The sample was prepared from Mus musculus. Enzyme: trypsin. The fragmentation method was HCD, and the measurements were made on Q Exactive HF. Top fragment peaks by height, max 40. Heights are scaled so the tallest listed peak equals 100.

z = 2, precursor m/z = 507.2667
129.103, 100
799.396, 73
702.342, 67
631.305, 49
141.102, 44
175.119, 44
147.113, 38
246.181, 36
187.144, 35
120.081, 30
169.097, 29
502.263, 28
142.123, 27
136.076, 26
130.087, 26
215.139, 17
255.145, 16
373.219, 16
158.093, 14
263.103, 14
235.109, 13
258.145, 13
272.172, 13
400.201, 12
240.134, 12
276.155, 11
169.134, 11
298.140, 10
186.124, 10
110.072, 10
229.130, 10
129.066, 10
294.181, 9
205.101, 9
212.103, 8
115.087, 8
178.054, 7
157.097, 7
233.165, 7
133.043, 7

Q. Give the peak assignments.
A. 141.102 internal PA-CO, 158.093 y1-NH3, 169.097 internal PA, 175.119 y1, 187.144 a2, 215.139 b2, 255.145 y2-NH3, 272.172 y2, 294.181 b3-H2O, 298.140 internal PAE, 373.219 y3, 400.201 y7(2+), 502.263 y4, 631.305 y5, 702.342 y6, 799.396 y7

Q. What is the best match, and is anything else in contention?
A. ITPAEETPR 0.99

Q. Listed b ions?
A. b2.

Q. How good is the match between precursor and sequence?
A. The calculated value is m/z 507.2667, and the resulting error is -0.1 ppm.

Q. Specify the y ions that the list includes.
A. y1, y2, y3, y4, y5, y6 and y7.

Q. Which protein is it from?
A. Cholesin (Chlsn, Q9CXL3), residues 21 to 29.